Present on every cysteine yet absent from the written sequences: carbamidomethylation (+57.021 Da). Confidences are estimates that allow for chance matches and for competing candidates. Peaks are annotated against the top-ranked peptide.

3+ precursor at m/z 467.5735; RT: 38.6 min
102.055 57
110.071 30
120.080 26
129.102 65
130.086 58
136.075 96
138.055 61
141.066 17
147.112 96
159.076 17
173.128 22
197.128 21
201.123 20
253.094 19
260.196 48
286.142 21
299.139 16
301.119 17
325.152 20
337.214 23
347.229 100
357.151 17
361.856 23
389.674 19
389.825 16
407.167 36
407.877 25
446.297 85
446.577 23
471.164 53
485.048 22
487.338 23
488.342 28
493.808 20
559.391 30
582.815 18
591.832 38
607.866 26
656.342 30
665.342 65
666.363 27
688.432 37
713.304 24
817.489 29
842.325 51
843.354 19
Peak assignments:
y1 +K 147.112
y2 +L 260.196
y3 +S 347.229
y4 +V 446.297
y5 +L 559.391
y6 +E 688.432
y10++ 591.832
y11++ +M[Oxidation] 665.342
b4 471.164
b6 +IE 713.304
b6++ 357.151
b7 +E 842.325
y1-H2O 129.102
y1-NH3 130.086
y10-H2O++ 582.815
y11-H2O++ 656.342
b4-CH4SO 407.167
SL-CO internal 173.128
SL internal 201.123
DH internal 253.094
imm. E 102.055
imm. H 110.071
Rank 1: AM[Oxidation]DHIEELVSLK (secure, 99%)
PTMs: oxidation on M2
Elemental formula: C60H101N15O21S
Theoretical neutral mass: 1399.7017 Da
Precursor mass error: -2.2 ppm
Source protein: Vacuolar protein sorting-associated protein 8 homolog (VPS8, Q8N3P4)
Protein positions: 961-972
Species: Homo sapiens

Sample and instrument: Sample organism: Homo sapiens. Digestion: trypsin. MS/MS fragmentation: HCD.